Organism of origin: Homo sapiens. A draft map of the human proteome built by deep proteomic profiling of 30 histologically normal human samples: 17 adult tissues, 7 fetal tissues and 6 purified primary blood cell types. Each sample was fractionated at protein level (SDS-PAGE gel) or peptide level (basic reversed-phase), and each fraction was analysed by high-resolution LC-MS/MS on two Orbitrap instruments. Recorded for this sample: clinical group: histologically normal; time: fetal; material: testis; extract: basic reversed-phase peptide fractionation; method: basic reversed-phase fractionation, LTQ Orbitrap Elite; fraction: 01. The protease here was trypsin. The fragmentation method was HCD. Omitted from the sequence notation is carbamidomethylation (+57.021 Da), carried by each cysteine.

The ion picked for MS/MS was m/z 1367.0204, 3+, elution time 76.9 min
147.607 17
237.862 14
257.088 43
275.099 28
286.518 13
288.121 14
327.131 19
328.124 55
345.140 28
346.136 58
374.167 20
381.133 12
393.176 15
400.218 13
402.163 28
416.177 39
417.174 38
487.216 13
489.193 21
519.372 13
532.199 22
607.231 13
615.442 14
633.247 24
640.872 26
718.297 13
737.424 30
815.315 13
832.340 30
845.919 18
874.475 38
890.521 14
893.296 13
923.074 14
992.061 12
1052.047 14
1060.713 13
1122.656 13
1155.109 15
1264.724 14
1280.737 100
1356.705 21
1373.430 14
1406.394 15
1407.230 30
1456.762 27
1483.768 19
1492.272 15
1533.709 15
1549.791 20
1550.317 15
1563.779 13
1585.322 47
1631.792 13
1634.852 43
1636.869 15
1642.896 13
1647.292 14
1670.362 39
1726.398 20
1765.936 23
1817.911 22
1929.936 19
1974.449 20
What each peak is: {"y7": 737.424, "y8 +H": 874.475, "y12": 1280.737, "y12^2": 640.872, "y16": 1765.936, "b3 +(+43.01)-SGS": 275.099, "b4 +A": 346.136, "b5 +A": 417.174, "b6 +D": 532.199, "b7 +T": 633.247, "b9 +QA": 832.340, "b3-H2O": 257.088, "b4-H2O": 328.124, "b9-NH3": 815.315, "internal ADT": 288.121, "internal DTQ-H2O": 327.131, "internal DTQ": 345.140, "internal TYQ": 393.176, "internal TQAV": 400.218, "internal ADTQ": 416.177}
Proposed sequence: (+43.01)-SGSAADTQAVADAVTYQLGFHSIELNEPPLVHTAASLFK [very likely]
Explained intensity: 45%
Species: Homo sapiens